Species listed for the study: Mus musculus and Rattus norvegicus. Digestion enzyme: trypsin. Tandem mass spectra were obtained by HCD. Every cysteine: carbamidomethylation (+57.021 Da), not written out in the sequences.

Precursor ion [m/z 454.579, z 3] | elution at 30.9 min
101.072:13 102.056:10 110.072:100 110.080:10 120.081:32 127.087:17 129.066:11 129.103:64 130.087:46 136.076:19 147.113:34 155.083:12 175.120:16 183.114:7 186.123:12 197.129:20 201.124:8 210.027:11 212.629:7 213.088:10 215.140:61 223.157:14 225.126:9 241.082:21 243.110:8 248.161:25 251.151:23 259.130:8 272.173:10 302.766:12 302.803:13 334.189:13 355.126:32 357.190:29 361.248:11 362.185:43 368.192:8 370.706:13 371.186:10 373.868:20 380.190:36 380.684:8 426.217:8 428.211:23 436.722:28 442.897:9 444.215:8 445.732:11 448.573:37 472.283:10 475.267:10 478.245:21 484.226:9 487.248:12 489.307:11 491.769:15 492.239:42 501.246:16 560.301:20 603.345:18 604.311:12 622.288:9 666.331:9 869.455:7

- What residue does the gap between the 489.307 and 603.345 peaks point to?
  The spacing comes out at 114.038. That corresponds to asparagine (N), residue mass 114.043.

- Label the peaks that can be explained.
  147.113 y1 +K
248.161 y2 +T
361.248 y3 +L
489.307 y4 +Q
603.345 y5 +N
370.706 y6^2 +H
869.455 y7 +E
491.769 y8^2 +L
560.301 y9^2 +H
373.868 y9^3
380.190 b3 +ELH
501.246 b8^2
129.103 y1-18
130.087 y1-17
472.283 y4-17
426.217 y7-18^2
225.126 b2-18
362.185 b3-18
475.267 b4-18
604.311 b5-18
371.186 b6-18^2
428.211 b7-18^2
492.239 b8-18^2
102.056 a1
215.140 a2
448.573 prec-18^3
223.157 internal-LH-28
243.110 internal-NQ
251.151 internal-LH
101.072 imm. Q
110.072 imm. H

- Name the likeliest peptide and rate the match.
  ELHLEHNQLTK
How sure: very high